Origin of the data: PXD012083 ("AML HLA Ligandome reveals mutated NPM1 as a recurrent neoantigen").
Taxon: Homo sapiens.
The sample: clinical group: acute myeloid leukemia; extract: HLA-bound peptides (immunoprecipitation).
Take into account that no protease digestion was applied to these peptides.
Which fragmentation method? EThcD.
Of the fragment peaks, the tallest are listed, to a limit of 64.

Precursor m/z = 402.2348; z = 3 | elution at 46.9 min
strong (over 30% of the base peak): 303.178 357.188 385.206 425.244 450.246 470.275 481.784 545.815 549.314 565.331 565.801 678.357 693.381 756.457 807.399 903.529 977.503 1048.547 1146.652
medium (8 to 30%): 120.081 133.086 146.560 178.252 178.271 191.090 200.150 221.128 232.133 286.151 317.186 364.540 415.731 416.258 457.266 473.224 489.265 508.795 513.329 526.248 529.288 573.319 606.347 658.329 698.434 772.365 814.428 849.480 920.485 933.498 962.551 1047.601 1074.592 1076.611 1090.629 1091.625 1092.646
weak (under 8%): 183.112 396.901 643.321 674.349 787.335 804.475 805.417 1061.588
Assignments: z4 513.33 | z6 +RS 756.46 | z7 +F 903.53 | b2 +ER 286.15 | c2 +ER 303.18 | c3 +F 450.25 | c4 +R 606.35 | c5 +S 693.38 | c6 +R 849.48 | c6++ 425.24 | c7++ +L 481.78 | c8 +Q 1090.63 | c8++ 545.82 | immonium F 120.08
Candidates:
  ERFRSRLQL [very high, 99%]
Cleavages seen: 7 of 8
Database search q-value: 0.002
Protein: Centrosomal protein of 95 kDa (CEP95, Q96GE4)
Protein positions: 802-810
Species: Homo sapiens
Measured neutral mass: 1203.683 Da